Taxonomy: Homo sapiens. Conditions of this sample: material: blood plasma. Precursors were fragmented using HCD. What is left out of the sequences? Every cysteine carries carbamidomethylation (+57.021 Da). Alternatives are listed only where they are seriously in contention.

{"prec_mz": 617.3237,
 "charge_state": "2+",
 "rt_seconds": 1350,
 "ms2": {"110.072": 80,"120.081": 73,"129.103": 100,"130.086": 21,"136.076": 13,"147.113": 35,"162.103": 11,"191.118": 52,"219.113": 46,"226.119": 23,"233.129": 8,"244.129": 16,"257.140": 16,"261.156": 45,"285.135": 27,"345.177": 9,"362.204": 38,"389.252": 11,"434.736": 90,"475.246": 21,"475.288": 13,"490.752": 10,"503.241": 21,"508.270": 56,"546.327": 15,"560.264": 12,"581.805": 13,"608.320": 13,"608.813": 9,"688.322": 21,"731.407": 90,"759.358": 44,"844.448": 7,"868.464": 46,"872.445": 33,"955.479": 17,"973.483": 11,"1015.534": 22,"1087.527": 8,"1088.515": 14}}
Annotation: 110.072 -> immonium H | 120.081 -> immonium F | 129.103 -> y1-18 | 130.086 -> y1-17 | 147.113 -> y1 | 191.118 -> a2 | 219.113 -> b2 | 244.129 -> y2-17 | 257.140 -> int. FH-28 | 261.156 -> y2 | 285.135 -> int. FH | 345.177 -> y3-17 | 362.204 -> y3 | 434.736 -> y8^2+ | 475.246 -> a4 | 475.288 -> y4 | 503.241 -> b4 | 508.270 -> y9^2+ | 546.327 -> y5 | 560.264 -> b5 | 581.805 -> y10^2+ | 608.320 -> p-18^2+ | 608.813 -> p-17^2+ | 688.322 -> b6 | 731.407 -> y7 | 759.358 -> b7 | 844.448 -> a8 | 868.464 -> y8 | 872.445 -> b8 | 955.479 -> b9-18 | 973.483 -> b9 | 1015.534 -> y9 | 1087.527 -> b10
Leading candidate: AFFHGQALTNK (99%)
Elemental formula: C57H84N16O15
Calculated monoisotopic mass: 1232.6302 Da
Precursor error: +2.1 ppm
Bonds covered: 10 of 10
Protein match: Ceruloplasmin (CP, P00450)
Protein's organism: Homo sapiens
Neutral mass: 1232.633 Da
Residues whose order the peaks leave open: none